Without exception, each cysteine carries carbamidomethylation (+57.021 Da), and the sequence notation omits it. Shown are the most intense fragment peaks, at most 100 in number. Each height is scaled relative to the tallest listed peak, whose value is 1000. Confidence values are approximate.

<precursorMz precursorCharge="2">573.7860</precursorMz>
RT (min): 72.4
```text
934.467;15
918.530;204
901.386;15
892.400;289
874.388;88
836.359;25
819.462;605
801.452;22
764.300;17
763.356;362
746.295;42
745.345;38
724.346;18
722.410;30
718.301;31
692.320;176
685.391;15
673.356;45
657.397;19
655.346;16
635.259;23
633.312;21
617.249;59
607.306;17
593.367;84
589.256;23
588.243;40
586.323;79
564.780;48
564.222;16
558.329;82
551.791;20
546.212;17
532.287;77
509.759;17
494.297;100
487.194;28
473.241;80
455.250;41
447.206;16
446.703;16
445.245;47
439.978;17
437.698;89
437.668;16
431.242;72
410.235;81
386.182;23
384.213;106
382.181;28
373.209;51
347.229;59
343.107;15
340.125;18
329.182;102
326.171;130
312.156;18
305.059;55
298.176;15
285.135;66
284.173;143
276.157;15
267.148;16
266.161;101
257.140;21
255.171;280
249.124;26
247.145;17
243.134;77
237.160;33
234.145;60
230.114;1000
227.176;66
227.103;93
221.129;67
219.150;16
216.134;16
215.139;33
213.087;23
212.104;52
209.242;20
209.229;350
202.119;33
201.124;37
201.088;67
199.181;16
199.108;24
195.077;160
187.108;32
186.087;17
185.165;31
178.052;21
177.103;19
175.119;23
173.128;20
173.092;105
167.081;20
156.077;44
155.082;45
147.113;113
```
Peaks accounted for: 147.113 -> y1 +K | 284.173 -> y2 +H | 431.242 -> y3 +F | 532.287 -> y4 +T | 692.320 -> y5 +C | 763.356 -> y6 +A | 382.181 -> y6 2+ | 892.400 -> y7 +E | 446.703 -> y7 2+ | 255.171 -> b2 +[+27.9949]-LL | 384.213 -> b3 +E | 455.250 -> b4 +A | 266.161 -> y2-H2O | 267.148 -> y2-NH3 | 745.345 -> y6-H2O | 874.388 -> y7-H2O | 437.698 -> y7-H2O 2+ | 237.160 -> b2-H2O | 227.176 -> a2 | 564.780 -> p-H2O 2+ | 386.182 -> internal TFH | 546.212 -> internal CTFH | 447.206 -> y7 2+ M+1
Ranking:
* [+27.9949]-LLEACTFHK: 85%
Mods: formylation on the N-terminus; Precursor mass error: +3.1 ppm; Intensity explained: 31%; Backbone bonds with an ion: 7 of 8; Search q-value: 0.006; Observed mass: 1145.557 Da

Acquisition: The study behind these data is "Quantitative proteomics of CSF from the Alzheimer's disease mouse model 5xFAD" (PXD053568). The specimen is from Mus musculus. The study tests how amyloid pathology in the 5xFAD Alzheimer's disease mouse model changes the cerebrospinal fluid proteome, using an improved CSF collection method. CSF from 7-month-old 5xFAD mice and wild-type littermates (n = 5 each) was analysed by label-free LC-MS/MS with both data-dependent and data-independent acquisition. The digesting enzyme was trypsin. These are HCD spectra acquired on Q Exactive HF.